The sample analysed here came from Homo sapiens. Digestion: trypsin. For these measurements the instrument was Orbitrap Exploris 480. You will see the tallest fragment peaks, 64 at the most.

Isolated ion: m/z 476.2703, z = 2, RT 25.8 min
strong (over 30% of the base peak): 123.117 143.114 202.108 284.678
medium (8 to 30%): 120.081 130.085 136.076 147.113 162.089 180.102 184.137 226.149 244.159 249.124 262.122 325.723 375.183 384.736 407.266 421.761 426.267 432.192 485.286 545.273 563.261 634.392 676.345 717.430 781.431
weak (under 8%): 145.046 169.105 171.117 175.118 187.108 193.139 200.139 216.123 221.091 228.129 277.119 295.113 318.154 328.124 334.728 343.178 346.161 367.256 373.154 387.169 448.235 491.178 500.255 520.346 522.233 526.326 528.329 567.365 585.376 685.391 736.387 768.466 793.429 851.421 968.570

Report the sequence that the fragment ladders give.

The precursor m/z of 476.2703 at charge 2+ translates to a neutral mass of 950.526 Da.

y series, C-terminal end first, starting from the mass of water plus a proton (19.018):
y1 147.113: +128.095 = K
y3 407.266: +260.153 = perhaps F + L/I (order unknown)
y4 520.346: +113.080 = L/I
y5 634.392: +114.046 = N
y6 781.431: +147.039 = M(+15.99)
End of the y ladder to MH+: 170.10 = L/I with the terminal +57.02

b ions, from the N-terminus, starting at a proton (1.007):
b? 318.154: +317.147 = unidentified residues
b? 432.192: +114.038 = N
b? 545.273: +113.081 = L/I
Interval from the last b ion to the full peptide (MH+ less H2O): 388.25 = unidentified residues

These singly charged ions give only part of the sequence: (+57.02)-LM(+15.99)NL[gap 260.153]K. Each L may be isoleucine.

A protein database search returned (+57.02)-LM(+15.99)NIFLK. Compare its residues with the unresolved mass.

Gap 260.153 -> FL (260.152)
Its calculated mass is 950.526 Da, and the precursor gives 950.526.

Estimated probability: 0.90
Assigned peaks: y1 147.11; immonium F 120.08; y6-CH4SO 717.43; y5 634.39; y6 781.43; y1-NH3 130.09; y3 407.27; b4 545.27; b3 432.19; b2 318.15; y4 520.35